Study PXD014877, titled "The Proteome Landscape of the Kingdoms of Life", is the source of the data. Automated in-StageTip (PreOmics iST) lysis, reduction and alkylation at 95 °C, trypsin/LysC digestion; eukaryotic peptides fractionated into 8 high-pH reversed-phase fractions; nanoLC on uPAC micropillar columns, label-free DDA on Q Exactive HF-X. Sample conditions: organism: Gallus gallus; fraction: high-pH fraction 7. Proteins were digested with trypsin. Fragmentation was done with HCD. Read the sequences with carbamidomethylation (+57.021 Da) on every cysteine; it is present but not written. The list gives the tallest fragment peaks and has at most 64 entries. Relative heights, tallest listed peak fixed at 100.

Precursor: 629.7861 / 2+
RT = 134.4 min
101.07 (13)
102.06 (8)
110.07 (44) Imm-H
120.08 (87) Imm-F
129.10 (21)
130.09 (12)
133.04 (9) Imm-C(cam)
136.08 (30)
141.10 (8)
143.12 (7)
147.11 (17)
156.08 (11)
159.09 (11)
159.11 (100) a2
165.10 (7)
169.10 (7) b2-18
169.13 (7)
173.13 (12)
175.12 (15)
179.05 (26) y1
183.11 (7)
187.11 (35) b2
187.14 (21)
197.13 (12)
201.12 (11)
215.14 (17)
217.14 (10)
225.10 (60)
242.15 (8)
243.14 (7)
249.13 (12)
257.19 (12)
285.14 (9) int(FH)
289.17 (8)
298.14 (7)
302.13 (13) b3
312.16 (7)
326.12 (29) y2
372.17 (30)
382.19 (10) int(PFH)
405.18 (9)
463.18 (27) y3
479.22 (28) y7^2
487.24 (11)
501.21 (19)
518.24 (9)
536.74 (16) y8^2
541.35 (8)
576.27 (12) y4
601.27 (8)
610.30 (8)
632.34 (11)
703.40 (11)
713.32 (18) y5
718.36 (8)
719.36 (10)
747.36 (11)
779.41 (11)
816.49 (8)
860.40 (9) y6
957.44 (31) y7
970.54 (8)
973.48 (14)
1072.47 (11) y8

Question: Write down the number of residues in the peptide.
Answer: Residues: 10.

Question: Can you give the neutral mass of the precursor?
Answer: The value is 1257.558 Da, the product of (m/z − 1.00728) and 2.

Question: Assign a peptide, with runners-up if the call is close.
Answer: SVDPFHIHFC
How sure: confident, 99%